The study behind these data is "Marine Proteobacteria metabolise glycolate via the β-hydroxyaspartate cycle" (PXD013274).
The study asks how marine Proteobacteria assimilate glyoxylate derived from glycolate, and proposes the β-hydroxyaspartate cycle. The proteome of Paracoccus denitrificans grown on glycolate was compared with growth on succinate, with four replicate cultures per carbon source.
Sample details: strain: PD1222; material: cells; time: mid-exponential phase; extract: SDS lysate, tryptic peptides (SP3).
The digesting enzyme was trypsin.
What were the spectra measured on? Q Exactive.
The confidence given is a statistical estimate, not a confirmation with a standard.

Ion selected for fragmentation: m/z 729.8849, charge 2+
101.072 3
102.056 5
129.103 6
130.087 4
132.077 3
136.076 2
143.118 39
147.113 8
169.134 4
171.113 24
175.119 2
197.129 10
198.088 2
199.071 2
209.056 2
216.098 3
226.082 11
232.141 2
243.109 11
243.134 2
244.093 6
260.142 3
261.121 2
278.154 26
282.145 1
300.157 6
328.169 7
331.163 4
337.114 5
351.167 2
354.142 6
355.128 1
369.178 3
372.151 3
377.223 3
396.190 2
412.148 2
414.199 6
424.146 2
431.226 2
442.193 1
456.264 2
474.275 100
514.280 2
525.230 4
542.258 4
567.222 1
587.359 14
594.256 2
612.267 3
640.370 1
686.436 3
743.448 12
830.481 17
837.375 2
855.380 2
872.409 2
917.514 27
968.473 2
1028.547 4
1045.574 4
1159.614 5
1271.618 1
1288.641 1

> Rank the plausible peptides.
{"GIENQSSGVIPVMK": "99%"}

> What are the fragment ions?
101.07 -> Imm-Q | 102.06 -> Imm-E | 129.10 -> y1-H2O | 130.09 -> y1-NH3 | 143.12 -> a2 | 147.11 -> y1 | 169.13 -> internal PV-CO | 171.11 -> b2 | 197.13 -> internal PV | 198.09 -> internal QS-H2O | 216.10 -> internal QS | 226.08 -> internal EN-H2O | 243.11 -> internal NQ | 243.13 -> internal IE | 244.09 -> internal EN | 260.14 -> y2-H2O | 278.15 -> y2 | 282.15 -> b3-H2O | 300.16 -> b3 | 328.17 -> internal PVM | 331.16 -> internal SSGV | 354.14 -> internal ENQ-H2O | 372.15 -> internal ENQ | 377.22 -> y3 | 396.19 -> b4-H2O | 414.20 -> b4 | 456.26 -> y4-H2O | 474.28 -> y4 | 514.28 -> y10-H2O^2 | 525.23 -> b5-NH3 | 542.26 -> b5 | 587.36 -> y5 | 612.27 -> b6-NH3 | 743.45 -> y7 | 830.48 -> y8 | 855.38 -> b9-NH3 | 872.41 -> b9 | 917.51 -> y9 | 968.47 -> b10-NH3 | 1028.55 -> y10-NH3 | 1045.57 -> y10 | 1159.61 -> y11